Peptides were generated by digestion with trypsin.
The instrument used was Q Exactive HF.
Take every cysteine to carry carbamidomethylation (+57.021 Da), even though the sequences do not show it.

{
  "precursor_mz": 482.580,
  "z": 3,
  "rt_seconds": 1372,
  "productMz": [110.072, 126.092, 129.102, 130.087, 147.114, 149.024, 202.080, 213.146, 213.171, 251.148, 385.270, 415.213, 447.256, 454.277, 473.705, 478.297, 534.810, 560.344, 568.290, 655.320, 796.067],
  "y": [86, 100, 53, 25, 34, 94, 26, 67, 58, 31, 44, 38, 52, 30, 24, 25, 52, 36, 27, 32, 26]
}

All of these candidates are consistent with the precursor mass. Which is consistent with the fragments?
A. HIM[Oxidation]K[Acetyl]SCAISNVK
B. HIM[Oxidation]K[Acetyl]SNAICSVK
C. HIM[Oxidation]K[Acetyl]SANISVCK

Answer: A
Per candidate, the matched b and y ions number 6 for A, 4 for B and 4 for C.

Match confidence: 98%
Ions assigned: 126.092 immonium K(ac)-NH3, 110.072 immonium H, 129.102 y1-H2O, 447.256 y4, 560.344 y5, 147.114 y1, 655.320 b5, 251.148 b2, 568.290 b4, 130.087 y1-NH3